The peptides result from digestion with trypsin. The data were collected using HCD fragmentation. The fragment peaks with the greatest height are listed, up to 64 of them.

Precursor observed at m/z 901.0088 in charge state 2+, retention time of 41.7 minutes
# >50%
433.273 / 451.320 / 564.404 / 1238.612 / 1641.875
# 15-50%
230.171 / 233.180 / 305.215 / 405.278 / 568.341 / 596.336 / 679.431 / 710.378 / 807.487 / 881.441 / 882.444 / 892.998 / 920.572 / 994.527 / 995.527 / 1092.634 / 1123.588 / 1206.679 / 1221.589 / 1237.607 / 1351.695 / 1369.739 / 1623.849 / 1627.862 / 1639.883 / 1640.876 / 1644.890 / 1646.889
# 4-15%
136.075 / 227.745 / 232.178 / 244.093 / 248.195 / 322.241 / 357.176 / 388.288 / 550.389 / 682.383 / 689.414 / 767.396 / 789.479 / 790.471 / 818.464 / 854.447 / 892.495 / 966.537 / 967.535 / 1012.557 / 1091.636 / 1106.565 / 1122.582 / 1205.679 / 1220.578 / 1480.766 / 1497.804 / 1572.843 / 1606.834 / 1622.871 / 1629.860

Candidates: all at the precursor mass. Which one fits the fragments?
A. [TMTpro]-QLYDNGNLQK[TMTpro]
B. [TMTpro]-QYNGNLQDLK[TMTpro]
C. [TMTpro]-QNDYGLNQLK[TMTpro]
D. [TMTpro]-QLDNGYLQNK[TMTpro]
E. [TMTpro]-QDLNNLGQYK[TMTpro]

(B)

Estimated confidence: 99%
Labelled peaks: 136.075 immonium Y, 244.093 int. QD, 305.215 intact tag, 357.176 int. LQD, 405.278 a(1), 433.273 b(1), 451.320 y(1), 564.404 y(2), 568.341 a(2), 596.336 b(2), 679.431 y(3), 682.383 a(3), 710.378 b(3), 767.396 b(4), 789.479 y(4)-18, 807.487 y(4), 881.441 b(5), 892.495 parent-17(2+), 920.572 y(5), 966.537 a(6), 994.527 b(6), 1091.636 y(7), 1122.582 b(7), 1205.679 y(8), 1220.578 b(8)-17, 1237.607 b(8)